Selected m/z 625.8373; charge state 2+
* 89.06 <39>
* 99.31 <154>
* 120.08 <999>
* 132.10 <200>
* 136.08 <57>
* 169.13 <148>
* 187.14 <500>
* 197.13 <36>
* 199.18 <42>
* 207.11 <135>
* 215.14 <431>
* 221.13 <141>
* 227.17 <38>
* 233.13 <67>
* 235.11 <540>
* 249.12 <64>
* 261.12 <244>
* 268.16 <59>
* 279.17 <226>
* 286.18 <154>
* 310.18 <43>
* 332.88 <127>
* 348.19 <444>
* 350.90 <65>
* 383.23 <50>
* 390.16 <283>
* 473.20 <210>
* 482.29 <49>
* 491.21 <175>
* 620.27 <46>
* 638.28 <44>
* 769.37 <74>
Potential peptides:
1. TLAPVPYETFI, secure
Molecular formula: C61H91N11O17
Calculated monoisotopic mass: 1249.6594 Da
Error: +0.5 ppm
Intensity explained: 65%
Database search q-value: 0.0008
Precursor neutral mass: 1249.660 Da
Termini: one end was not made by the enzyme
Matched peaks:
* 89.06 <39> = unknown
* 99.31 <154> = unknown
* 120.08 <999> = imm(F)
* 132.10 <200> = y1
* 136.08 <57> = imm(Y)
* 169.13 <148> = unknown
* 187.14 <500> = a2
* 197.13 <36> = b2-18
* 199.18 <42> = unknown
* 207.11 <135> = unknown
* 215.14 <431> = b2
* 221.13 <141> = int(TF-28)
* 227.17 <38> = unknown
* 233.13 <67> = int(PY-28)
* 235.11 <540> = unknown
* 249.12 <64> = int(TF)
* 261.12 <244> = int(PY)
* 268.16 <59> = b3-18
* 279.17 <226> = y2
* 286.18 <154> = b3
* 310.18 <43> = unknown
* 332.88 <127> = unknown
* 348.19 <444> = unknown
* 350.90 <65> = unknown
* 383.23 <50> = b4
* 390.16 <283> = int(PYE)
* 473.20 <210> = unknown
* 482.29 <49> = b5
* 491.21 <175> = int(PYET)
* 620.27 <46> = unknown
* 638.28 <44> = int(PYETF)
* 769.37 <74> = y6

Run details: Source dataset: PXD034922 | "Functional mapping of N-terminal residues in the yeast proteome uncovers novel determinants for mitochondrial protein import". Derived from Saccharomyces cerevisiae. Sample conditions: strain: BY4741; material: cells; genotype: ARD1-protein A tagged; treatment: bait Ard1p (NatA); extract: IgG affinity purification of translating ribosomes (sel-TRAP). Proteolysis: trypsin. Spectra were recorded on Q Exactive using HCD fragmentation.